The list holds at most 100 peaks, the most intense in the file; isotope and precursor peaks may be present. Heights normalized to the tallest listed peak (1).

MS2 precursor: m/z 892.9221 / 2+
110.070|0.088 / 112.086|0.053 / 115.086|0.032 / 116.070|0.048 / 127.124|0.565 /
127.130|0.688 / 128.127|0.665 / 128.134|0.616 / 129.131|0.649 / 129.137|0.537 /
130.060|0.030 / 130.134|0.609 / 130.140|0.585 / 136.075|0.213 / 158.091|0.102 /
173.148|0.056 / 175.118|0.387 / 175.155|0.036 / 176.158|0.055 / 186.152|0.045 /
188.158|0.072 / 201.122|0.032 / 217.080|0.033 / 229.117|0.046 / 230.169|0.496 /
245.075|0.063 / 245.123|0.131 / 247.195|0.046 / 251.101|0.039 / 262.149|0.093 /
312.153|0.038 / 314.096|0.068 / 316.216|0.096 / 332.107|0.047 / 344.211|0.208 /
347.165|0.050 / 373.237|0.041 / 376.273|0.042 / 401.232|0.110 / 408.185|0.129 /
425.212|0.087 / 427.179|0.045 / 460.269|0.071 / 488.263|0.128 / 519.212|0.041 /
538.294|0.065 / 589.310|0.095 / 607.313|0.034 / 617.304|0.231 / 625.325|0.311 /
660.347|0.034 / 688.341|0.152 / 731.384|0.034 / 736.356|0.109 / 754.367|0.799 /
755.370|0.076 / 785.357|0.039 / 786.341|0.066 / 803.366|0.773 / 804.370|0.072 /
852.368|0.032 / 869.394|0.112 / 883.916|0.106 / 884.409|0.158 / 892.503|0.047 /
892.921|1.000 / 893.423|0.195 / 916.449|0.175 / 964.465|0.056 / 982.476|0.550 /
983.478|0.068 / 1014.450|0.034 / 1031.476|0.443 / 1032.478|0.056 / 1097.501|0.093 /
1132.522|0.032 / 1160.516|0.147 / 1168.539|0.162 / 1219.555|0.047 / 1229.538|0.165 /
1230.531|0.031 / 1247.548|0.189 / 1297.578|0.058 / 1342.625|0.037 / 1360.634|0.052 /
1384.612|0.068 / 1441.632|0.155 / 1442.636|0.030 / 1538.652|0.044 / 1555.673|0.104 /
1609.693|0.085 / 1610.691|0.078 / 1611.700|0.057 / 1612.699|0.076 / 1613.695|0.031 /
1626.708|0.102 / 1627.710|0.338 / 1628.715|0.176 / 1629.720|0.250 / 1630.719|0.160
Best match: [+229.1629]-NGSEADIDESLYSR (0.99)
PTMs: a TMT 6/10/11-plex tag on the N-terminus; Chemical formula: C71[13C]4H118N19[15N]O30; Theoretical neutral mass: 1783.8427 Da; Backbone bonds with an ion: 13 of 13; Precursor neutral mass: 1783.830 Da; Order not shown by the fragments: none
Assigned peaks:
* 112.086 = R-NH3 immonium
* 127.124 = reporter
* 127.130 = reporter
* 128.127 = reporter
* 128.134 = reporter
* 129.131 = reporter
* 129.137 = reporter
* 130.134 = reporter
* 130.140 = reporter
* 136.075 = Y immonium
* 158.091 = y1-NH3
* 175.118 = y1
* 201.122 = internal-SL
* 217.080 = internal-SE
* 229.117 = internal-DI
* 230.169 = intact tag
* 245.075 = internal-DE
* 245.123 = y2-NH3
* 251.101 = internal-YS
* 262.149 = y2
* 314.096 = internal-DES-H2O
* 316.216 = a1
* 332.107 = internal-DES
* 344.211 = b1
* 373.237 = a2
* 401.232 = b2
* 408.185 = y3-NH3
* 425.212 = y3
* 460.269 = a3
* 488.263 = b3
* 538.294 = y4
* 589.310 = a4
* 607.313 = y5-H2O
* 617.304 = b4
* 625.325 = y5
* 660.347 = a5
* 688.341 = b5
* 736.356 = y6-H2O
* 754.367 = y6
* 755.370 = y6 isotope
* 785.357 = b6-H2O
* 786.341 = b6-NH3
* 803.366 = b6
* 804.370 = b6 isotope
* 852.368 = y7-NH3
* 869.394 = y7
* 883.916 = parent-H2O++
* 884.409 = parent-NH3++
* 892.921 = parent++
* 893.423 = parent++ isotope
* 916.449 = b7
* 964.465 = y8-H2O
* 982.476 = y8
* 983.478 = y8 isotope
* 1014.450 = b8-NH3
* 1031.476 = b8
* 1032.478 = b8 isotope
* 1097.501 = y9
* 1132.522 = a9
* 1160.516 = b9
* 1168.539 = y10
* 1219.555 = a10
* 1229.538 = b10-H2O
* 1230.531 = b10-H2O isotope
* 1247.548 = b10
* 1297.578 = y11
* 1342.625 = b11-H2O
* 1360.634 = b11
* 1384.612 = y12
* 1441.632 = y13
* 1442.636 = y13 isotope

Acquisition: Peptides were generated by digestion with trypsin. Fragmented by HCD.